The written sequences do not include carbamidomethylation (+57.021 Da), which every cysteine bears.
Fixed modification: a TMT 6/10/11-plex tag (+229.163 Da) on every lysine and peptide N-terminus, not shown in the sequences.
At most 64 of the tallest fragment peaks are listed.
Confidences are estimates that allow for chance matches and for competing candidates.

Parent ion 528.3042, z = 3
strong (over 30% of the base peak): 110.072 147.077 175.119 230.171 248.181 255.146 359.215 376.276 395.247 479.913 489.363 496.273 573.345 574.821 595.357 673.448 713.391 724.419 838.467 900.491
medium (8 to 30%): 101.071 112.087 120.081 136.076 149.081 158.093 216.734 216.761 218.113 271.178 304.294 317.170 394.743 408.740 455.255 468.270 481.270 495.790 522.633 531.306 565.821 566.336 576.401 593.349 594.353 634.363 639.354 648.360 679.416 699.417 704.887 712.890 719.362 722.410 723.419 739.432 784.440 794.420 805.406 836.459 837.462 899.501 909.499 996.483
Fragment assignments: y1 175.119, tag ion 230.171, b3^2+ 395.247, b7^2+ 574.821, F immonium 120.081, y7 794.420, y1-NH3 158.093, y5 593.349, b7-H2O^2+ 565.821, b8^2+ 648.360, prec-NH3^3+ 522.633, b6^2+ 531.306, b5^2+ 495.790, b9^2+ 704.887, y2-NH3 271.178, R-NH3 immonium 112.087, b8-H2O^2+ 639.354, y9 996.483
Match: KSDSNASFLR (confidence 0.99)
Modified residues: only the fixed ones; Formula: C63[13C]8H117N17[15N]2O21; Calculated monoisotopic mass: 1581.8881 Da; Mass error: +1.7 ppm; Share of listed intensity explained: 26%; Bond coverage: 7 of 9; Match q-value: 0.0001; Taxon: Rattus norvegicus

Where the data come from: Taxonomy: Rattus norvegicus. Sample details: material: adenohypophysis; multiplexed conditions: negative control and GnRH (gonadorelin) treated. Peptides were produced with trypsin as the protease. Fragmentation was carried out by HCD, with Q Exactive HF as the instrument.